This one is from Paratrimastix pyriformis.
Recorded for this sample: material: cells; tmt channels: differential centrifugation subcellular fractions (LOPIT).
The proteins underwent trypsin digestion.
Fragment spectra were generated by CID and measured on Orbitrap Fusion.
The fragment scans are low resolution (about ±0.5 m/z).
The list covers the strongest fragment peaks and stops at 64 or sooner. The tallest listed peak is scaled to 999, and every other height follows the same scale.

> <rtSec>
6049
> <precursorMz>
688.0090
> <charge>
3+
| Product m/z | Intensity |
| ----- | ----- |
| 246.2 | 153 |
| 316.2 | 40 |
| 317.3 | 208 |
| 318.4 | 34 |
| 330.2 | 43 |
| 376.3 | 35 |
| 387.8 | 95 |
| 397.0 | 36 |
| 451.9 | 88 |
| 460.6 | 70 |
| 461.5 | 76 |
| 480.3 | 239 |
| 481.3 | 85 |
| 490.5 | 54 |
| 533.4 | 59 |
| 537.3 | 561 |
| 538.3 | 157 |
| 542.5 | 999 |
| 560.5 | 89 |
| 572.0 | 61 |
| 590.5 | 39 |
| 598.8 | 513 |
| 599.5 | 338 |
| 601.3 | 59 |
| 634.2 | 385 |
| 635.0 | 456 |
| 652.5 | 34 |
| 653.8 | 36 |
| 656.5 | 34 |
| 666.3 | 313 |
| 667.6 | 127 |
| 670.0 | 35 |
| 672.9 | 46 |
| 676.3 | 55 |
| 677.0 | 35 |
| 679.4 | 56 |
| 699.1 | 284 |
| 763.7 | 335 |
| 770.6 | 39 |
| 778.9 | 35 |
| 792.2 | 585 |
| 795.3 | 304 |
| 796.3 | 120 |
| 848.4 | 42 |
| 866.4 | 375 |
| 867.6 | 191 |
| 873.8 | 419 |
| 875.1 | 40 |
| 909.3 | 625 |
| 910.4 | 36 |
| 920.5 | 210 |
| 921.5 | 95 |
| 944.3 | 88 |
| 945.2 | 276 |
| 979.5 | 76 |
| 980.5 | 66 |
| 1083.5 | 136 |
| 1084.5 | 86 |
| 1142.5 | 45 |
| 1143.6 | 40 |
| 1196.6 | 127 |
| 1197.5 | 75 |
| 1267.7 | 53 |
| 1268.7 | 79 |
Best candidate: [TMT6plex]-TTQMTQYLAEEGYAAR
Estimated probability: 99%
Formula: C86[13C]4H141N22[15N]O30S | Monoisotopic mass: 2061.0040 Da | Precursor error: +0.6 ppm | Matched intensity: 64% | Bond coverage: 10 of 15 | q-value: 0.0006 | Protein match: RNA helicase (PAPYR_216, A0ABQ8UV61) | Location: 505-520 | Protein's organism: Paratrimastix pyriformis | Order not fixed by the main ion series: T1-Q6
Identified fragments:
mz,ion
246.2,y2
317.3,y3
480.3,y4
481.3,y4 iso1
490.5,y9 2+
537.3,y5
538.3,y5 iso1
572.0,y10 2+
598.8,b8 2+
634.2,b9 2+
666.3,y6
699.1,b10 2+
763.7,b11 2+
792.2,b12 2+
795.3,y7
796.3,y7 iso1
848.4,y8-H2O
866.4,y8 or y15 2+
873.8,b13 2+
909.3,b14 2+
920.5,b6
921.5,b6 iso1
944.3,b15 2+
979.5,y9
1083.5,b7
1084.5,b7 iso1
1142.5,y10
1143.6,y10 iso1
1196.6,b8
1197.5,b8 iso1
1267.7,b9